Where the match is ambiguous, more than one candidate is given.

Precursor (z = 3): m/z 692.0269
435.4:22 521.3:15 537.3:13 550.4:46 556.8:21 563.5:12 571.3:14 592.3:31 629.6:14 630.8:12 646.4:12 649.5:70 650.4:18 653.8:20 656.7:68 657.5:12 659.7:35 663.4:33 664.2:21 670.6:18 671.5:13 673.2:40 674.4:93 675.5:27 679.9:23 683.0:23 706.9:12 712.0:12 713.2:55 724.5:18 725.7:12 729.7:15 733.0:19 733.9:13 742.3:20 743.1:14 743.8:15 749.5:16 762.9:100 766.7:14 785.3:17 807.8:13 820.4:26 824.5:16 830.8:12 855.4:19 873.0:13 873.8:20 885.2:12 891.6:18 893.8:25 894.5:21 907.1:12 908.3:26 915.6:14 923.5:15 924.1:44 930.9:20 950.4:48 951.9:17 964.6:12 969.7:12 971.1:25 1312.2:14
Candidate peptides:
#1 NIWQAEIDAAAELVDFLR (almost certain, 99%)
Modified residues: none; Molecular formula: C94H144N24O29; Error: +2.8 ppm; Explained intensity: 39%; Bond coverage: 9 of 17; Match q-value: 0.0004
Annotated peaks: 435.4 y3, 521.3 b9++, 550.4 y4, 556.8 b10++, 592.3 b11++, 649.5 y5, 650.4 y5 M+1, 656.7 b12++, 713.2 b13++, 762.9 b14++, 820.4 b15++, 885.2 b16-H2O++, 891.6 y7, 924.1 y16++, 950.4 b17++

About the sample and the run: The material is from Magallana gigas. Conditions of this sample: material: gill mitochondria. Cleaved with trypsin. The fragments were produced by CID. The fragment scans are low resolution (about ±0.5 m/z).